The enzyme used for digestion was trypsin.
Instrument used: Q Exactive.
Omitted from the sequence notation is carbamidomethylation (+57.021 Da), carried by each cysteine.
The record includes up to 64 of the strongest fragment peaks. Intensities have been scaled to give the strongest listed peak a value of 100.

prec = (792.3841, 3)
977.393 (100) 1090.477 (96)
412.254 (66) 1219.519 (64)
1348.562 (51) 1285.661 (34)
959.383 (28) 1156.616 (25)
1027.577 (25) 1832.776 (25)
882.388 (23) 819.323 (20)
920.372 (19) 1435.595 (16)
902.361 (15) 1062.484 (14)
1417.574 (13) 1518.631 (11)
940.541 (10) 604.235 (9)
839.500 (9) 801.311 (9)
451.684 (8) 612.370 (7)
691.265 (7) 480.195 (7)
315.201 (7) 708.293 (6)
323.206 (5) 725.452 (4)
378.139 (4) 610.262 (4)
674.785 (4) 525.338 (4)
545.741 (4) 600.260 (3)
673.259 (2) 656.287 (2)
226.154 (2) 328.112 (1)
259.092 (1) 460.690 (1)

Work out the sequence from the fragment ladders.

The neutral mass of the precursor (m/z 792.3841, 3+) is 2374.130 Da.

y ladder (C-terminus first), start = water + proton (19.018):
y ion 315.201: +296.183 = residues left unassigned
y ion 412.254: +97.053 = P
y ion 525.338: +113.084 = L/I
y ion 612.370: +87.032 = S
y ion 725.452: +113.082 = L/I
y ion 839.500: +114.048 = N
y ion 940.541: +101.041 = T
y ion 1027.577: +87.036 = S
y ion 1156.616: +129.039 = E
y ion 1285.661: +129.045 = E
MH+ - last y ion: 1089.48 = residues left unassigned

b ions, from the N-terminus, starting at a proton (1.007):
b ion 378.139: +377.132 = residues left unassigned
b ion 604.235: +226.096 = a gap that fits E + P (order open)
b ion 691.265: +87.030 = S
b ion 819.323: +128.058 = Q
b ion 920.372: +101.049 = T
b ion 977.393: +57.021 = G
b ion 1090.477: +113.084 = L/I
b ion 1219.519: +129.042 = E
b ion 1348.562: +129.043 = E
b ion 1435.595: +87.033 = S

Reading, N- to C-terminus: [377.132][226.096]SQTGLEESTNLSLP[296.183] (unresolved stretches are given as masses). Mass does not tell L from I, so L stands for either.

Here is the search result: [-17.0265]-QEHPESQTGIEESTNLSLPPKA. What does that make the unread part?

- [-17.0265]-QEH: calculated 377.134, observed 377.132
- PE: calculated 226.095, observed 226.096
- PKA: calculated 296.185, observed 296.183
The whole peptide comes to 2374.129 Da, against 2374.130 measured.

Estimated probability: 0.99
Identified fragments:
226.15 → internal PK
259.09 → internal EE
315.20 → y3
323.21 → internal PPK
378.14 → b3
412.25 → y4
451.68 → b8-18^2
460.69 → b8^2
480.20 → b9-18^2
525.34 → y5
545.74 → b10^2
600.26 → internal PESQTG
604.24 → b5
610.26 → b11^2
612.37 → y6
673.26 → b6-18
674.79 → b12^2
691.27 → b6
725.45 → y7
801.31 → b7-18
819.32 → b7
839.50 → y8
882.39 → b16^2
902.36 → b8-18
920.37 → b8
940.54 → y9
959.38 → b9-18
977.39 → b9
1027.58 → y10
1062.48 → a10
1090.48 → b10
1156.62 → y11
1219.52 → b11
1285.66 → y12
1348.56 → b12
1417.57 → b13-18
1435.60 → b13
1518.63 → b14-18
1832.78 → b17-18